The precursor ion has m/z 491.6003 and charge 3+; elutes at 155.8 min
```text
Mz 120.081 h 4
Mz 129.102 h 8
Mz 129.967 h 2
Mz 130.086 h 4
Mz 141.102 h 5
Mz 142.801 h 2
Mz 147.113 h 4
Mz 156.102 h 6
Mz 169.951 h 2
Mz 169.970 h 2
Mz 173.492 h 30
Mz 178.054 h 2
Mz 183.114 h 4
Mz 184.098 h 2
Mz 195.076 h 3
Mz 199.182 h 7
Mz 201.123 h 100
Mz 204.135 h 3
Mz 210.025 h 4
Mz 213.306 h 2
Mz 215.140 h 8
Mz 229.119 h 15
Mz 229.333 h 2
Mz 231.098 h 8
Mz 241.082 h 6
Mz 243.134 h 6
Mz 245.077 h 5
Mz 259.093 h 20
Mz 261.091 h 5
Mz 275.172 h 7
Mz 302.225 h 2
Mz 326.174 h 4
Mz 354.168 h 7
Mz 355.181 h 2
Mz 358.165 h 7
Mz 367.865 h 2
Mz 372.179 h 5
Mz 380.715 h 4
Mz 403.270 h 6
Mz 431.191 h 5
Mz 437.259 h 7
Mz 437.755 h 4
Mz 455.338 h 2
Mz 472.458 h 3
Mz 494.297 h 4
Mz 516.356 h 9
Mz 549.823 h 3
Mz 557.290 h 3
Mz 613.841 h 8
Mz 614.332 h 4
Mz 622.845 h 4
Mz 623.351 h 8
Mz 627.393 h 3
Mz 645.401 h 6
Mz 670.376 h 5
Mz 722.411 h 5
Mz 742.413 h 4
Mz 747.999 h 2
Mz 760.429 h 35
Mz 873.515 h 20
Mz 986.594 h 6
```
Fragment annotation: y1 (147.11), y2 (204.14), y3 (275.17), y4 (403.27), y5 (516.36), y6 (645.40), y7 (760.43), y7++ (380.72), y8 (873.52), y8++ (437.26), y9 (986.59), y11++ (622.85), b2 (229.12), b3 (358.17), y1-H2O (129.10), y1-NH3 (130.09), y6-H2O (627.39), y7-H2O (742.41), y11-H2O++ (613.84), y11-NH3++ (614.33), y12-H2O++ (670.38), a2 (201.12), internal IE-CO (215.14), internal EE-CO (231.10), internal EE-H2O (241.08), internal IE (243.13), internal DE (245.08), internal EE (259.09), internal IEE-H2O (354.17), internal IEE (372.18)
Putative IDs:
* DIEEIIDELKAGK (very high, 99%)
PTMs: none
Molecular formula: C64H109N15O24
Error: +1.4 ppm
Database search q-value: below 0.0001
Neutral mass: 1471.779 Da

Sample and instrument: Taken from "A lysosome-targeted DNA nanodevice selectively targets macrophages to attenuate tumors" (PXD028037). Sampled organism(s): Mus musculus. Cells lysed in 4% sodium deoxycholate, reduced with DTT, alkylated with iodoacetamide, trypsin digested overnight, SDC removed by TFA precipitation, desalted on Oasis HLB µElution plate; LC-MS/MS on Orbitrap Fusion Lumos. Protein cleavage by trypsin. Instrument and fragmentation method: Orbitrap Fusion Lumos, HCD.